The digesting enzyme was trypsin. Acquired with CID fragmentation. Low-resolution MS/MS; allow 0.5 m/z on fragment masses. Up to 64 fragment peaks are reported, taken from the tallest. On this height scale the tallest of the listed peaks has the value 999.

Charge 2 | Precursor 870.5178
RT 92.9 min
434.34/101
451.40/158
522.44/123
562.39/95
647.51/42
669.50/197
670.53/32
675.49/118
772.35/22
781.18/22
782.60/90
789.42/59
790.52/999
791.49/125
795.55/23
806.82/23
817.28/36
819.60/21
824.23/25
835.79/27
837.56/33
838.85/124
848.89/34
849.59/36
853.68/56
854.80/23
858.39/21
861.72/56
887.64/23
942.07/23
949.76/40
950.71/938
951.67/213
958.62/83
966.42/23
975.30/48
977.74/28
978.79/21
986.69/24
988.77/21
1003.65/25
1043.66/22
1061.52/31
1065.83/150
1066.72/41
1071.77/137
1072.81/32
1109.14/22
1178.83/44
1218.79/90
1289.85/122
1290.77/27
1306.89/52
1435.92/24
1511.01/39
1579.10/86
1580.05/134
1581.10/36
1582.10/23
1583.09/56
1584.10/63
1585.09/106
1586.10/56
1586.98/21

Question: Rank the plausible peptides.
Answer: (+304.21)-EQIDPALFAK(+304.21)
Posterior probability: 99%
Lower-ranked matches: nothing close

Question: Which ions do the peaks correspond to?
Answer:
434.34  b1
451.40  y1
522.44  y2
562.39  b2
647.51  a3
669.50  y3
670.53  y3+i
675.49  b3
782.60  y4
790.52  b4
791.49  b4+i
853.68  y5
854.80  y5+i
861.72  p-H2O²⁺
887.64  b5
950.71  y6
951.67  y6+i
958.62  b6
1043.66  a7
1065.83  y7
1066.72  y7+i
1071.77  b7
1072.81  b7+i
1178.83  y8
1218.79  b8
1289.85  b9 or y9-NH3
1306.89  y9

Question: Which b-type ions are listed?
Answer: b1, b2, b3, b4, b5, b6, b7 and b8.